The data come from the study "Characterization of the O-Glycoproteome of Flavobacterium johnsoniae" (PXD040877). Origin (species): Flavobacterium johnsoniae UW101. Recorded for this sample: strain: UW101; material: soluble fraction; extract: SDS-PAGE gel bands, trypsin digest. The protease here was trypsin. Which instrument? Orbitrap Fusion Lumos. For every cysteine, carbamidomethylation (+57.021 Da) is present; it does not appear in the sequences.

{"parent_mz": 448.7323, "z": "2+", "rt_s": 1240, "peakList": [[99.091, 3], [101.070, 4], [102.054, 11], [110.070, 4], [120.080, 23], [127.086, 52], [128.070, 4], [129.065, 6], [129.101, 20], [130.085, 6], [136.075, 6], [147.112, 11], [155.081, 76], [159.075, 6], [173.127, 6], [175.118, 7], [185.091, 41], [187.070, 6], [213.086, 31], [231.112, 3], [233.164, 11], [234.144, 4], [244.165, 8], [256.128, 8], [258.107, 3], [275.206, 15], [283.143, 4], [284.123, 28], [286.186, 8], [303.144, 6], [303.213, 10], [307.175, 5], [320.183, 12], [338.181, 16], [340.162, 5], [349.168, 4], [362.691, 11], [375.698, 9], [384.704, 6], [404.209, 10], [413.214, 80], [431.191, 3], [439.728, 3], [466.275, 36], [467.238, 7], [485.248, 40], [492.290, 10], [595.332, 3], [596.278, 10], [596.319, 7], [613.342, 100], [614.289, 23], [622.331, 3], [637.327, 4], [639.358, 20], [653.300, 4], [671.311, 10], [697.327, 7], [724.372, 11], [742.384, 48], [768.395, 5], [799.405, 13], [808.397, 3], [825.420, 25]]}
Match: unidentified